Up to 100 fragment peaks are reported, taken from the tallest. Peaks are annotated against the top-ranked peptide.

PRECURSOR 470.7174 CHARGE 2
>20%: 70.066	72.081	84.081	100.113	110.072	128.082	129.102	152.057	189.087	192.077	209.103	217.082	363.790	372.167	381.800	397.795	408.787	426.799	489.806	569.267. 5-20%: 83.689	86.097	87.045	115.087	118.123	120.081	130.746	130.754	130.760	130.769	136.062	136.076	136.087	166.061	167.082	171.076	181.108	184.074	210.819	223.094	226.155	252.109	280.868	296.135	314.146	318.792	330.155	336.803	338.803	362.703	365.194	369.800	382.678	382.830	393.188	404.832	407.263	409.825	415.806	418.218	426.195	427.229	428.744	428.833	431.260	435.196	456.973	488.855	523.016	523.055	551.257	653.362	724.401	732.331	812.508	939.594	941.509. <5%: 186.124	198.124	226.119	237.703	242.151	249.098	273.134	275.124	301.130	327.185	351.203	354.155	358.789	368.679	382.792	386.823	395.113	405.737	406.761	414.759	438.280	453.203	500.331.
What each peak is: 70.066 (immonium P), 110.072 (immonium H), 136.076 (immonium Y), 181.108 (a2), 209.103 (b2), 296.135 (y3-H2O), 314.146 (y3), 354.155 (b3-H2O), 372.167 (b3), 382.678 (b7^2+), 393.188 (int PGTH), 426.195 (b8^2+), 435.196 (y8^2+), 551.257 (y6-H2O), 569.267 (y6), 732.331 (y7)
Sequence: AHYPGTHSA
Assignment confidence: very high
Modifications: none
Molecular formula: C41H57N13O13
Monoisotopic mass: 939.4199 Da
Bonds covered: 6 of 8
Protein match: Galactocerebrosidase (GALC, P54803)
Location: 252-260
Precursor neutral mass: 939.420 Da
Residues whose order the peaks leave open: P4-T6

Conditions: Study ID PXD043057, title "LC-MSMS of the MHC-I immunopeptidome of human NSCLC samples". The sample was taken from Homo sapiens. The sample: material: lung tumor tissue; clinical group: non-small cell lung carcinoma; extract: MHC class I immunoprecipitation (W6/32), eluted peptides. The spectra come from peptides that were not subjected to protease digestion. The data come from orbitrap.